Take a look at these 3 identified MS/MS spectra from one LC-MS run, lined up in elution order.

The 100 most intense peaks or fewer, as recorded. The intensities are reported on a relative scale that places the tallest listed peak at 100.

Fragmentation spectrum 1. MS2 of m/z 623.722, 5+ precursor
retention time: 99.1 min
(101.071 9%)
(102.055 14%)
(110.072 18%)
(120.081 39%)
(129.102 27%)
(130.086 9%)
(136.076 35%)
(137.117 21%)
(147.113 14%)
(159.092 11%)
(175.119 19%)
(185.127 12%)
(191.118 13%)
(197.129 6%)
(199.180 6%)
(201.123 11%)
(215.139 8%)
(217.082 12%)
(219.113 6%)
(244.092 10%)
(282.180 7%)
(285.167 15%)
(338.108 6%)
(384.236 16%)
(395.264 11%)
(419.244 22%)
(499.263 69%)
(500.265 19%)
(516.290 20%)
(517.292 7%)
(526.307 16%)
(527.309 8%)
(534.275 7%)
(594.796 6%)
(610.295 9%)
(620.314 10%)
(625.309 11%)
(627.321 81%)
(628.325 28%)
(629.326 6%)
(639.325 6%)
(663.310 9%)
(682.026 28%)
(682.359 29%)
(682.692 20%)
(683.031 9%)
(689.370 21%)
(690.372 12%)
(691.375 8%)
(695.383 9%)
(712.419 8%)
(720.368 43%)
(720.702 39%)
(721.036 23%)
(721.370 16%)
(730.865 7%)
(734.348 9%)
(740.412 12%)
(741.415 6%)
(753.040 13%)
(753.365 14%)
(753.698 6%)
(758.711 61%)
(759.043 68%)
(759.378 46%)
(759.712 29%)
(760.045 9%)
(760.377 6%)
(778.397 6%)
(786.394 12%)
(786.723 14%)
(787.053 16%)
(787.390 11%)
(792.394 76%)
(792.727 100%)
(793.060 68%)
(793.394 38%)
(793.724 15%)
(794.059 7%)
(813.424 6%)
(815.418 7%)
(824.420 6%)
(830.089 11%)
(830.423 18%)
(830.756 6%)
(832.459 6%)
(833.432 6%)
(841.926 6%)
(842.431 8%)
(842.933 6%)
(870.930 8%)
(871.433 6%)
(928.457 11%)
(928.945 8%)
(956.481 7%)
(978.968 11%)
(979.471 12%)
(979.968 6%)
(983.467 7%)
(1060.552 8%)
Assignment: RQVDQLTN[Deamidated]DKARVEVERDNLAEDIMR
Assignment confidence: probable
Modifications: deamidation on N8; Elemental formula: C127H216N42O47S; Intensity explained: 66%
Peak identities: 101.071 is imm Q, 102.055 is imm E, 175.119 is y1, 185.127 is internal-LA, 197.129 is internal-LT-H2O, 215.139 is internal-LT, 217.082 is internal-TN[Deamidated], 244.092 is internal-DQ, 285.167 is b2, 384.236 is b3, 419.244 is y3, 499.263 is b4, 500.265 is b4 isotope, 534.275 is y4, 610.295 is b5-NH3, 620.314 is prec-NH3⁵⁺, 627.321 is b5, 628.325 is b5 isotope, 629.326 is b5 2nd isotope, 639.325 is y16³⁺, 663.310 is y5, 682.026 is y17³⁺, 682.359 is y17³⁺ isotope, 682.692 is y17³⁺ 2nd isotope, 683.031 is y17³⁺ 3rd isotope, 720.368 is y18³⁺, 720.702 is y18³⁺ isotope, 721.036 is y18³⁺ 2nd isotope, 721.370 is y18³⁺ 3rd isotope, 730.865 is y12²⁺, 734.348 is y6, 740.412 is b6, 741.415 is b6 isotope, 758.711 is y19³⁺, 759.043 is y19³⁺ isotope, 759.378 is y19³⁺ 2nd isotope, 759.712 is y19³⁺ 3rd isotope, 792.394 is y20³⁺, 792.727 is y20³⁺ isotope, 793.060 is y20³⁺ 2nd isotope, 793.394 is y20³⁺ 3rd isotope, 824.420 is b7-NH3, 830.089 is y21³⁺, 830.423 is y21³⁺ isotope, 830.756 is y21³⁺ 2nd isotope, 956.481 is b8

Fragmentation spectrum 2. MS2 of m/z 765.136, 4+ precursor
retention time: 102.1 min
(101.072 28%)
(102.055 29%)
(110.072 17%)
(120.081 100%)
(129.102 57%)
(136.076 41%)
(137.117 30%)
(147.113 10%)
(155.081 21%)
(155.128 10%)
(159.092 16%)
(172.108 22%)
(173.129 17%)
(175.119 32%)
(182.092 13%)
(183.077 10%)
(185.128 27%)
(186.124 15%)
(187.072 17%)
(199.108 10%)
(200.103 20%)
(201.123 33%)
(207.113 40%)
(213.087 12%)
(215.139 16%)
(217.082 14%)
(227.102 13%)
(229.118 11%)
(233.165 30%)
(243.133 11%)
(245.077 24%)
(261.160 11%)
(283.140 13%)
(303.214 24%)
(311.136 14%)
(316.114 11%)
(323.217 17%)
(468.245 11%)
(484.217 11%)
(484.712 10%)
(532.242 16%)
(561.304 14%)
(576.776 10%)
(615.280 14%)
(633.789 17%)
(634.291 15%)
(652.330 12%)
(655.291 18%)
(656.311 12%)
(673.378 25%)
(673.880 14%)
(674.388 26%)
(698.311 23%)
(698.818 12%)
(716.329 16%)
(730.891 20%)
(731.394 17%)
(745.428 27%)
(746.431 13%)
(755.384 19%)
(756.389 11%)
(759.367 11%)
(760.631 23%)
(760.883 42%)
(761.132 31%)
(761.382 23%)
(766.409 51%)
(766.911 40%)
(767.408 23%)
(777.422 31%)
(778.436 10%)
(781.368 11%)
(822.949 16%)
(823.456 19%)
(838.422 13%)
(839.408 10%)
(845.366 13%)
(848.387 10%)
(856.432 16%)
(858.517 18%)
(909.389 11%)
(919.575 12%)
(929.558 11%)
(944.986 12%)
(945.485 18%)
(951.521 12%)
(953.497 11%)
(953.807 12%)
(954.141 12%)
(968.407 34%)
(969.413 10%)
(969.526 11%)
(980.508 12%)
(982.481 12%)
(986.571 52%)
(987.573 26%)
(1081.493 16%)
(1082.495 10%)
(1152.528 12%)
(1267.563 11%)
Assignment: QAQQERDELADEIAN[Deamidated]SSGKGALALEEKR
Assignment confidence: confident
Modifications: deamidation on N15; Elemental formula: C125H209N39O50; Intensity explained: 45%
Peak identities: 101.072 is a1, 102.055 is imm E, 172.108 is a2, 175.119 is y1, 182.092 is b2-H2O, 183.077 is b2-NH3, 200.103 is b2, 303.214 is y2, 311.136 is b3-NH3, 316.114 is internal-ADE, 484.217 is b8-H2O²⁺, 484.712 is b8-NH3²⁺, 561.304 is y4, 576.776 is b10-NH3²⁺, 633.789 is b11-H2O²⁺, 634.291 is b11-H2O²⁺ isotope, 673.378 is y13²⁺, 673.880 is y13²⁺ isotope, 674.388 is y5, 698.311 is b12-H2O²⁺, 698.818 is b12-H2O²⁺ isotope, 730.891 is y14²⁺, 731.394 is y14²⁺ isotope, 745.428 is y6, 746.431 is y6 isotope, 760.631 is prec-H2O⁴⁺, 760.883 is prec-NH3⁴⁺, 761.132 is prec-NH3⁴⁺ isotope, 761.382 is prec-NH3⁴⁺ 2nd isotope, 822.949 is y16²⁺, 823.456 is y16²⁺ isotope, 858.517 is y7, 929.558 is y8, 944.986 is y18²⁺, 945.485 is y18²⁺ isotope, 953.497 is y26³⁺, 968.407 is b8-NH3, 969.413 is b8-NH3 isotope, 969.526 is y9-NH3, 980.508 is y19²⁺, 986.571 is y9, 987.573 is y9 isotope, 1081.493 is b9-NH3, 1082.495 is b9-NH3 isotope, 1152.528 is b10-NH3, 1267.563 is b11-NH3

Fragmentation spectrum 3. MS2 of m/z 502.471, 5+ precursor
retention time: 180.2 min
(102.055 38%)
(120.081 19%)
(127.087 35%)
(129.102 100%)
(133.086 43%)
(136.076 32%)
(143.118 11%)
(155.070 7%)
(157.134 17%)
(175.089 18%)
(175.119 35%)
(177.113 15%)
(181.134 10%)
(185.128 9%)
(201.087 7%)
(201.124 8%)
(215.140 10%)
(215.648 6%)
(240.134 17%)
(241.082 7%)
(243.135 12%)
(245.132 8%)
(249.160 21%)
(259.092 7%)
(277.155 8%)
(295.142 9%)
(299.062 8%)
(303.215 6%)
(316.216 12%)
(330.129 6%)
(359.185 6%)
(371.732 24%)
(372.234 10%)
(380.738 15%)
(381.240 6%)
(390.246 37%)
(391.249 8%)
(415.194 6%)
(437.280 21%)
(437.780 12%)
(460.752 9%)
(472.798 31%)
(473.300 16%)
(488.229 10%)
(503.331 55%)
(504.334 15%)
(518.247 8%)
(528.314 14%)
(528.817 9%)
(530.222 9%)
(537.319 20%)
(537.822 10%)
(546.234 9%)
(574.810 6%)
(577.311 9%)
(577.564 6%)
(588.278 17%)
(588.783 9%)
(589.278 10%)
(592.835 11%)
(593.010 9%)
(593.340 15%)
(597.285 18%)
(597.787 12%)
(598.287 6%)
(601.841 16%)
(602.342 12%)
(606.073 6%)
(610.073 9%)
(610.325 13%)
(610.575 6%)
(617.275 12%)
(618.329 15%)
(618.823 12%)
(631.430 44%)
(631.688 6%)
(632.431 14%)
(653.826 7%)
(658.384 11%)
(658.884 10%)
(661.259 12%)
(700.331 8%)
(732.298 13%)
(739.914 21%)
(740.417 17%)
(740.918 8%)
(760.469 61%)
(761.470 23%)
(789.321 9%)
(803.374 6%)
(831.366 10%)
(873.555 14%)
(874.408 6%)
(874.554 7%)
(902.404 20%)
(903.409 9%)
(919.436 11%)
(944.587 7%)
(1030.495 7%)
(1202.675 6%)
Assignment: AMREEN[Deamidated]GLKYIEEAIEKLSKR
Assignment confidence: confident
Modifications: deamidation on N6; Elemental formula: C108H182N30O36S; Intensity explained: 66%
Peak identities: 102.055 is imm E, 136.076 is imm Y, 157.134 is internal-AI-CO, 175.089 is a2, 175.119 is y1, 185.128 is internal-AI, 201.087 is internal-EA, 201.124 is internal-LS, 215.140 is internal-IE-CO, 241.082 is internal-EE-H2O, 243.135 is internal-IE, 249.160 is internal-YI-CO, 259.092 is internal-EE, 277.155 is internal-YI, 303.215 is y2, 316.216 is y5²⁺, 330.129 is internal-EEA, 359.185 is b3, 371.732 is y6-H2O²⁺, 372.234 is y3-H2O, 380.738 is y6²⁺, 381.240 is y6²⁺ isotope, 390.246 is y3, 391.249 is y3 isotope, 415.194 is internal-REE, 437.280 is y7²⁺, 437.780 is y7²⁺ isotope, 472.798 is y8²⁺, 473.300 is y8²⁺ isotope, 488.229 is b4, 528.314 is y9-H2O²⁺, 528.817 is y9-H2O²⁺ isotope, 530.222 is internal-REEN[Deamidated], 537.319 is y9²⁺, 537.822 is y9²⁺ isotope, 546.234 is internal-MREE, 588.278 is b10-H2O²⁺, 588.783 is b10-H2O²⁺ isotope, 589.278 is a5, 592.835 is y10-H2O²⁺, 593.010 is y15³⁺, 593.340 is y15³⁺ isotope, 597.285 is b10²⁺, 597.787 is b10²⁺ isotope, 598.287 is b10²⁺ 2nd isotope, 601.841 is y10²⁺, 602.342 is y10²⁺ isotope, 617.275 is b5, 631.430 is y5, 632.431 is y5 isotope, 653.826 is b11²⁺, 658.384 is y11²⁺, 658.884 is y11²⁺ isotope, 732.298 is b6, 739.914 is y12²⁺, 740.417 is y12²⁺ isotope, 740.918 is y12²⁺ 2nd isotope, 760.469 is y6, 761.470 is y6 isotope, 789.321 is b7, 873.555 is y7, 874.408 is a8, 874.554 is y7 isotope, 902.404 is b8, 903.409 is b8 isotope, 944.587 is y8, 1030.495 is b9, 1202.675 is y10

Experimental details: Sample source (organism): Homo sapiens. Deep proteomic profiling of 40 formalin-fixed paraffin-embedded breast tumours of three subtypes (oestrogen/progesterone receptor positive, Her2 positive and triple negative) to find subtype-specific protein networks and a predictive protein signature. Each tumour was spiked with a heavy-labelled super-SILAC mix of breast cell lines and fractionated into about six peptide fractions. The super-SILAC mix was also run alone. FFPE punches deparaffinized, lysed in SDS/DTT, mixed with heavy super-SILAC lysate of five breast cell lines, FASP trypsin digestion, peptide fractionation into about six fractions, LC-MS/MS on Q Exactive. The digesting enzyme was trypsin. The technique used to fragment the peptides was HCD.